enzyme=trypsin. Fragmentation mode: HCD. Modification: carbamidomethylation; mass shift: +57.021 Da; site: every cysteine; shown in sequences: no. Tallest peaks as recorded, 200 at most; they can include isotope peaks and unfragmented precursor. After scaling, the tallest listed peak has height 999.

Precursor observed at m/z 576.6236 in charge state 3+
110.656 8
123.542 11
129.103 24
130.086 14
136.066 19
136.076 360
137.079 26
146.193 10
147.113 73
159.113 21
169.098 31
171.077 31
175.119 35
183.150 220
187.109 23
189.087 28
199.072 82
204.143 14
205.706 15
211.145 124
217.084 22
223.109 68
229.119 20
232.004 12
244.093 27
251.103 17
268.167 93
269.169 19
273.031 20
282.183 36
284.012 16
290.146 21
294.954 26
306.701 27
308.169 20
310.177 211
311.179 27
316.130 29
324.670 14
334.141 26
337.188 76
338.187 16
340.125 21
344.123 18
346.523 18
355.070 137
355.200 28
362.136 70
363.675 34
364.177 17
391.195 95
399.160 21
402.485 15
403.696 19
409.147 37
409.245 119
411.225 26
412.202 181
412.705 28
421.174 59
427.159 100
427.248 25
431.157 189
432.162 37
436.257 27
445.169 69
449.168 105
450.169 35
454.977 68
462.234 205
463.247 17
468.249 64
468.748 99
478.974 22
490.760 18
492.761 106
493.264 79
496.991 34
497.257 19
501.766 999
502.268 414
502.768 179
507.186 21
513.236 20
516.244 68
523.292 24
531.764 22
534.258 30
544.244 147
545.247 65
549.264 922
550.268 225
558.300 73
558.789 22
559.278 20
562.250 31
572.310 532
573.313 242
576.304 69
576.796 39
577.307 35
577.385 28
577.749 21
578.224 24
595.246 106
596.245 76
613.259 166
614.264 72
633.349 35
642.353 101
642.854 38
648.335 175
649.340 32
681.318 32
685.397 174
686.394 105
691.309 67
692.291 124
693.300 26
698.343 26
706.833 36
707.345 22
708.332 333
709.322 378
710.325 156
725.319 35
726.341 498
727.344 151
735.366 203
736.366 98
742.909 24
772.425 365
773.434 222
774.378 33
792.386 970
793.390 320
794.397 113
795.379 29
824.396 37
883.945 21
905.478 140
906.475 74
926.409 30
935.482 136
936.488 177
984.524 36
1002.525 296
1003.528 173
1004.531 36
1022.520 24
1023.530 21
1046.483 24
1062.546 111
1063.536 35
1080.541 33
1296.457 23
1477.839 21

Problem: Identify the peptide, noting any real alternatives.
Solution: ENNSPALPIGSVSATDR
Match confidence: 0.99
Alternatives: none

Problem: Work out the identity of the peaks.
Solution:
159.11 internal SV-CO
169.10 internal PA
175.12 y1+
183.15 internal LP-CO
187.11 internal SV
189.09 internal TD-CO
199.07 internal TD-H2O
211.15 internal LP
217.08 internal TD
223.11 y4-NH3++
244.09 b2+
268.17 internal PIG
269.17 internal PIG isotope
282.18 internal PAL
290.15 y2+
324.67 y6++
340.13 b3-H2O+
355.20 internal PIGS
391.20 y3+
427.16 b4-H2O+
445.17 b4+
462.23 y4+
492.76 y10-H2O++
493.26 y10-H2O++ isotope
501.77 y10++
502.27 y10++ isotope
502.77 y10++ 2nd isotope
549.26 y5+
550.27 y5+ isotope
595.25 b6-H2O+
596.25 b6-H2O+ isotope
613.26 b6+
614.26 b6+ isotope
633.35 y13-H2O++
642.35 y13++
642.85 y13++ isotope
648.34 y6+
649.34 y6+ isotope
708.33 b7-H2O+
709.32 b7-NH3+
710.33 b7-NH3+ isotope
726.34 b7+
727.34 b7+ isotope
735.37 y7+
736.37 y7+ isotope
774.38 y8-H2O+
792.39 y8+
793.39 y8+ isotope
794.40 y8+ 2nd isotope
905.48 y9+
906.48 y9+ isotope
936.49 b9+
1002.53 y10+
1003.53 y10+ isotope
1004.53 y10+ 2nd isotope
1080.54 b11+

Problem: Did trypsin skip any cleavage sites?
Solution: None present.

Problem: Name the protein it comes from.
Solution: Protocadherin beta-7 (PCDHB7, Q9Y5E2), residues 462 to 478.

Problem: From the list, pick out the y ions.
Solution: y1, y2, y3, y4, y5, y6, y7, y8, y9, y10 and y13.

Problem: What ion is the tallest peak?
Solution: m/z 501.766, ion y10++, the last 10 residues (PIGSVSATDR), charge 2+.